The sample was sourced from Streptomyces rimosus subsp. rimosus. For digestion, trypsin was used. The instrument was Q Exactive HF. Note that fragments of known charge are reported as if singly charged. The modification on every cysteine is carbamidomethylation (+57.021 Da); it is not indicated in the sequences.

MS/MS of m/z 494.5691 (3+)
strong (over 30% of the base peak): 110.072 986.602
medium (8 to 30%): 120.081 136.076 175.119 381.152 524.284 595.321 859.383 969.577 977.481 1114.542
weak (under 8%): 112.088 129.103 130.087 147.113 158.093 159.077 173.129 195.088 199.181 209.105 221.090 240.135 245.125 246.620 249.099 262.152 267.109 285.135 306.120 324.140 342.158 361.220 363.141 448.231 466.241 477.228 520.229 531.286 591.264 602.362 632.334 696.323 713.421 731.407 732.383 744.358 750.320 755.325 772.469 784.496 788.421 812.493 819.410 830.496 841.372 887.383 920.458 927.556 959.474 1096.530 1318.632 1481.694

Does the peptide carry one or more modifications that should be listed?
No modifications to list.

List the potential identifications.
YGFHGTSHAYVSR
Match probability: 99%

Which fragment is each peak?
immonium H: 110.072
immonium R-NH3: 112.088
immonium F: 120.081
immonium Y: 136.076
y1-NH3: 158.093
int. GT: 159.077
y1: 175.119
int. HG: 195.088
int. HA: 209.105
b2: 221.090
y2-NH3: 245.125
y2: 262.152
int. FH: 285.135
int. GFH: 342.158
y3: 361.220
y4: 524.284
y5: 595.321
y6: 732.383
b7: 750.320
y7: 819.410
a8: 859.383
b8: 887.383
y8: 920.458
y9-H2O: 959.474
y9: 977.481
y10-H2O: 1096.530
y10: 1114.542
y12: 1318.632
parent: 1481.694